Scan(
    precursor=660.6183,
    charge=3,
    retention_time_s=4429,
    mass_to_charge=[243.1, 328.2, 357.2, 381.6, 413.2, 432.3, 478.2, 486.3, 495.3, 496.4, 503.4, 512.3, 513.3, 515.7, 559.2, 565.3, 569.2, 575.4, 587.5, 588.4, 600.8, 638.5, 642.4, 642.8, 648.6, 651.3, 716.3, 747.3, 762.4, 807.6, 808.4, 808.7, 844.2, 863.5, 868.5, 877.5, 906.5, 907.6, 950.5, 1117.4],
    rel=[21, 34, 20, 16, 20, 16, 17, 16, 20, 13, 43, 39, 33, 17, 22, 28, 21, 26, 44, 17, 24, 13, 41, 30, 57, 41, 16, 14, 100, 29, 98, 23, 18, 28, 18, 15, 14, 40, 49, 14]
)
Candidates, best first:
1. QSHDFNDWSTPQEGFGK	0.90
Molecular formula: C87H118N24O30
Calculated monoisotopic mass: 1978.8446 Da
Bonds covered: 4 of 16
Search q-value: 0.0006
Protein match: Glucose-methanol-choline oxidoreductase N-terminal domain-containing protein (AB1Y20_016474, A0AB34IGA6)
Location: 213-229
Species: Prymnesium parvum
Residues whose order the peaks leave open: Q1-D7, P11-K17
Marked peaks:
381.6 y7++
432.3 y8++
515.7 b8++
559.2 b9++
569.2 y10++
600.8 b10-H2O++
762.4 y7
844.2 b7
863.5 y8
950.5 y9
1117.4 b9

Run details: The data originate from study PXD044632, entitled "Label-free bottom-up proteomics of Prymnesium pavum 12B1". The origin of the sample is Prymnesium parvum. Lyophilized cells lysed in urea/SDS buffer, sonicated, reduced (DTT), alkylated (IAA), trypsin digested; nanoLC C18 (150 mm) 183-min gradient, Orbitrap Fusion positive mode, data-dependent HCD with ion-trap MS2. Experimental condition: strain: 12B1; material: lyophilized cell pellet; extract: tryptic peptides (urea/SDS lysate). The digest was prepared with trypsin. Instrument used: Orbitrap Fusion. Fragmentation used: CID. Expect fragment mass errors of up to 0.5 m/z.